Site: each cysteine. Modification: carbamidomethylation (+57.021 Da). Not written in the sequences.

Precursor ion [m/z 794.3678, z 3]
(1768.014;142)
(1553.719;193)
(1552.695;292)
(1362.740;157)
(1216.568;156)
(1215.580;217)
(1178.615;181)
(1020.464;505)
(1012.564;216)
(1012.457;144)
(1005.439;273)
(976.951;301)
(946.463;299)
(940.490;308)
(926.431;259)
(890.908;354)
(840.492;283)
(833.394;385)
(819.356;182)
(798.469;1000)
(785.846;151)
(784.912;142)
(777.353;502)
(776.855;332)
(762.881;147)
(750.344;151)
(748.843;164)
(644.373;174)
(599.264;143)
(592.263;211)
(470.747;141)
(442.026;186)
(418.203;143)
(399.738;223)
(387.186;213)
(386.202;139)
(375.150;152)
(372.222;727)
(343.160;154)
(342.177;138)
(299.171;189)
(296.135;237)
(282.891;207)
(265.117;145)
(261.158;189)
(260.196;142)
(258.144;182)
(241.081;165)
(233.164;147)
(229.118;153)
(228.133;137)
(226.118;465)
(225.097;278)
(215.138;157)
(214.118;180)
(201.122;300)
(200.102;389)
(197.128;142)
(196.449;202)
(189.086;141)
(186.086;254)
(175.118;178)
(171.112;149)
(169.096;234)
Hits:
1. AAAQSTADIGGFSDLRWDDQEK (probable)
Calculated mass: 2380.0931 Da
Matched intensity: 28%
Cleavages seen: 7 of 21
Stretches of unproven order: G10-K22
Fragment matches: 1020.464 is y18++, 777.353 is y13++ isotope, 833.394 is y14++, 890.908 is y15++, 776.855 is y13++, 976.951 is y17++, 1552.695 is y13+, 926.431 is y16++, 387.186 is y3-NH3+, 258.144 is y2-H2O+, 214.118 is b3+, 343.160 is internal DIGG, 375.150 is internal STAD, 386.202 is y3-H2O+, 342.177 is b4+, 228.133 is internal IGG

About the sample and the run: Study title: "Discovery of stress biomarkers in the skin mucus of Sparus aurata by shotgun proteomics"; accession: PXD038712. The sample was sourced from Sparus aurata. Experimental condition: material: skin mucus; treatment: repeated net-handling. The peptides result from digestion with trypsin. Instrument: Q Exactive.